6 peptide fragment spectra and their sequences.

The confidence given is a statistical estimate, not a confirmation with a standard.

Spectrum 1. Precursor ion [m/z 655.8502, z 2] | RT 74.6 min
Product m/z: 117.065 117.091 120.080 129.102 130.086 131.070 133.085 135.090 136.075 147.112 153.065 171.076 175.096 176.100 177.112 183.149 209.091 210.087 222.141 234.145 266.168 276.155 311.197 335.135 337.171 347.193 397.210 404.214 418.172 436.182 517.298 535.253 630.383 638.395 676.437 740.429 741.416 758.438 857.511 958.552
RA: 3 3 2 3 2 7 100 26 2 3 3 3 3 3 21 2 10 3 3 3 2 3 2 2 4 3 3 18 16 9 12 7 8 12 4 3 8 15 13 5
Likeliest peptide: (-17.03)-QPGSTVQILGAEK
Confidence: 0.99
Error: -1.5 ppm; Bond coverage: 10 of 12; Order not fixed by the main ion series: Q1-P2, G3-S4
Annotation: y1-H2O+ = 129.102, y1-NH3+ = 130.086, y1+ = 147.112, b2+ = 209.091, y2+ = 276.155, b4-H2O+ = 335.135, y3+ = 347.193, y4+ = 404.214, b5-H2O+ = 436.182, y5+ = 517.298, b6-H2O+ = 535.253, y6+ = 630.383, y7-H2O+ = 740.429, y7-NH3+ = 741.416, y7+ = 758.438, y8+ = 857.511, y9+ = 958.552

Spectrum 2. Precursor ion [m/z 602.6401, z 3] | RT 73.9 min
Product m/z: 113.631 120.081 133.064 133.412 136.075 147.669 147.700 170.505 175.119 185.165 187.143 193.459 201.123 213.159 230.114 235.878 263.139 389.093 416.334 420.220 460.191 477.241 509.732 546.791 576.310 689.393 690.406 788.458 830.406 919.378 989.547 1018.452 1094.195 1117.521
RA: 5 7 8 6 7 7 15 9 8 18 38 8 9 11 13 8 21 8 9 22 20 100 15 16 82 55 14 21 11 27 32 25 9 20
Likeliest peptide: MDKNSIDDVVLVGGSTR
Confidence: 0.90
Error: -0.2 ppm; Bond coverage: 7 of 16; Order not fixed by the main ion series: M1-D8, G14-T16
Annotation: y1+ = 175.119, internal-VL-CO = 185.165, internal-SI = 201.123, internal-VL = 213.159, y4+ = 420.220, b8++ = 460.191, y5+ = 477.241, b9++ = 509.732, y6+ = 576.310, y7+ = 689.393, y8+ = 788.458, b8+ = 919.378, b9+ = 1018.452, b10+ = 1117.521

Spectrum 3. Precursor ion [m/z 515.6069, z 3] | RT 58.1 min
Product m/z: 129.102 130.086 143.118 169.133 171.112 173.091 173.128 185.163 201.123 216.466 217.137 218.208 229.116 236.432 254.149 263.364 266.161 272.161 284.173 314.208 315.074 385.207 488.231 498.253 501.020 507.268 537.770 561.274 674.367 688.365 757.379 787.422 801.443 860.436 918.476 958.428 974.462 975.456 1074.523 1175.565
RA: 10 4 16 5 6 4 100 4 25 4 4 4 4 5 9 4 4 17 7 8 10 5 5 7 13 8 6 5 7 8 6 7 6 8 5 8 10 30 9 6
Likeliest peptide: TVAVTVNGEIYNHK
Confidence: 0.99
Error: -0.4 ppm; Bond coverage: 7 of 13; Order not fixed by the main ion series: T1-V2, V4-V6, G8-E9, Y11-N12, H13-K14
Annotation: y1-H2O+ = 129.102, y1-NH3+ = 130.086, internal-VA-CO = 143.118, internal-VA = 171.112, a2+ = 173.128, b2+ = 201.123, b3-H2O+ = 254.149, y2-H2O+ = 266.161, b3+ = 272.161, y2+ = 284.173, y4+ = 561.274, y5+ = 674.367, y7+ = 860.436, y8+ = 974.462

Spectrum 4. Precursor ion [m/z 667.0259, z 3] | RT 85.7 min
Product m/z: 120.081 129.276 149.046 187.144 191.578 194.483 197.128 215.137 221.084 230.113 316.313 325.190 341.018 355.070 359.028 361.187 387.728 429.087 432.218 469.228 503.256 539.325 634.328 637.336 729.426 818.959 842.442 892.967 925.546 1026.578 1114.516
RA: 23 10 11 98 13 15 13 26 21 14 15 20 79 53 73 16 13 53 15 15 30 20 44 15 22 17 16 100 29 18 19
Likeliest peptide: TITGFQTHSTPVLLAAGER
Confidence: 0.90
Error: +1.2 ppm; Bond coverage: 8 of 18; Order not fixed by the main ion series: T1-I2, G4-S9, P11-V12, G17-R19
Annotation: F immonium = 120.081, a2+ = 187.144, b2-H2O+ = 197.128, b2+ = 215.137, internal-QT = 230.113, y3+ = 361.187, y4+ = 432.218, y5+ = 503.256, y7+ = 729.426, y16++ = 842.442, y17++ = 892.967, y9+ = 925.546, y10+ = 1026.578

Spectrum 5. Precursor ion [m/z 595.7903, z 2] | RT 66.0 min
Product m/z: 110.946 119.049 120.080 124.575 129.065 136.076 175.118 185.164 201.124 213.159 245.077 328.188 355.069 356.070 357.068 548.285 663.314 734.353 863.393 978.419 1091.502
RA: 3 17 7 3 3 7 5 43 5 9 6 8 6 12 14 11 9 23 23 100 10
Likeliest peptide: VLDEADEMLR
Confidence: 0.99
Error: +1.0 ppm; Bond coverage: 7 of 9; Order not fixed by the main ion series: E7-L9
Annotation: y1+ = 175.118, a2+ = 185.164, b2+ = 213.159, internal-DE = 245.077, b3+ = 328.188, y4+ = 548.285, y5+ = 663.314, y6+ = 734.353, y7+ = 863.393, y8+ = 978.419, y9+ = 1091.502

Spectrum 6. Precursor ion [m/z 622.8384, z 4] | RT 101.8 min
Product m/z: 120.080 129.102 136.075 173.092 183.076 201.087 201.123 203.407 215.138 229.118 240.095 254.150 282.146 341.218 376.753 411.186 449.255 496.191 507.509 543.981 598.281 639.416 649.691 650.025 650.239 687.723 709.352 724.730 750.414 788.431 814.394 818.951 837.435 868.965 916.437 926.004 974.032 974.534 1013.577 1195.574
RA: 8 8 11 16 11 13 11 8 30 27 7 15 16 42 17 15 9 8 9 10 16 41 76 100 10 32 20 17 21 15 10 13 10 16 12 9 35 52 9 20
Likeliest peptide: EAVELPLTHPELYEDIGIKPPK
Confidence: 0.90
Error: -0.6 ppm; Bond coverage: 6 of 21; Order not fixed by the main ion series: E1-A2, V3-L5, P6-L7, T8-D15, G17-K19, P20-K22
Annotation: y1-H2O+ = 129.102, Y immonium = 136.075, a2+ = 173.092, b2-H2O+ = 183.076, b2+ = 201.087, b3-H2O+ = 282.146, y3+ = 341.218, y7++ = 376.753, b4-H2O+ = 411.186, y6+ = 639.416, y17+++ = 649.691, y17+++ isotope = 650.025, y15++ = 868.965, y17++ = 974.032, y17++ isotope = 974.534

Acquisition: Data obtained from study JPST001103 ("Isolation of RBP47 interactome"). The sample was taken from Arabidopsis thaliana. Leaf extracts immunoprecipitated with anti-GFP magnetic beads (µMACS), on-bead trypsin digestion, stage-tip desalting; nanoLC C18 (Waters BEH, 25 cm) on Orbitrap Eclipse, DDA HCD, label-free iBAQ quantification in MaxQuant. The protease used was trypsin.